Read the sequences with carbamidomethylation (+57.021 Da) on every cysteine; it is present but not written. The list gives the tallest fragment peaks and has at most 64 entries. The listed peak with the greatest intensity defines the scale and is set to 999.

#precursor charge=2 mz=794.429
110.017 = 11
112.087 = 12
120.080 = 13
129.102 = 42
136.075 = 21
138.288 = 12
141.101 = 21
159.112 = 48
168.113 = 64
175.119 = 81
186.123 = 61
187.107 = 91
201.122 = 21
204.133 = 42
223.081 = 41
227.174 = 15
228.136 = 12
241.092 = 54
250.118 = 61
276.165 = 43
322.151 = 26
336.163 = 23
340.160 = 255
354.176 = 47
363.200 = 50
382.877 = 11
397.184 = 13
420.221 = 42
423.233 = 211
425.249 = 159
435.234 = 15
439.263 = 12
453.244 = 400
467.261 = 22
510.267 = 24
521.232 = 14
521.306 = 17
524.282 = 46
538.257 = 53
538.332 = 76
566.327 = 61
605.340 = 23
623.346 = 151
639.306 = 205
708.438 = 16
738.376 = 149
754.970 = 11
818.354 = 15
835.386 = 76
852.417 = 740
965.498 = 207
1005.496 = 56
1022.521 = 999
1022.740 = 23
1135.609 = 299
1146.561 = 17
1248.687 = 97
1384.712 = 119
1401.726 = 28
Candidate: VSH[Oxidation]LLGINVTDFTR [fairly confident]
Chemical formula: C70H114N20O22; Explained intensity: 88%; Backbone bonds with an ion: 12 of 13; Stretches of unproven order: V1-S2
Ions assigned: y1 +R 175.119; y2 +T 276.165; y3 +F 423.233; y4 +D 538.257; y5 +T 639.306; y6 +V 738.376; y7 +N 852.417; y8 +I 965.498; y9 +G 1022.521; y10 +L 1135.609; y11 +L 1248.687; b2 +VS 187.107; b3 +H[Oxidation] 340.160; b4 +L 453.244; b5 +L 566.327; b6 +G 623.346; y4-NH3 521.232; y7-NH3 835.386; y9-NH3 1005.496; y12-NH3 1384.712; b3-H2O 322.151; b4-H2O 435.234; b6-H2O 605.340; a2 159.112; a4 425.249; a5 538.332; VT internal 201.122; SH[Oxidation]-H2O internal 223.081; LL internal 227.174; SH[Oxidation] internal 241.092; SH[Oxidation]L-H2O internal 336.163; SH[Oxidation]L internal 354.176; SH[Oxidation]LL internal 467.261; immonium R-NH3 112.087; immonium F 120.080

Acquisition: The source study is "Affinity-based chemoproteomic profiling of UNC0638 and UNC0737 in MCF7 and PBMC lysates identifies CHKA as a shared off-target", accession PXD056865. Sample source (organism): Homo sapiens. Proteolytic enzyme: trypsin. The instrument in this experiment was Q Exactive. Fragments with a clear isotope pattern were recalculated as singly charged ions.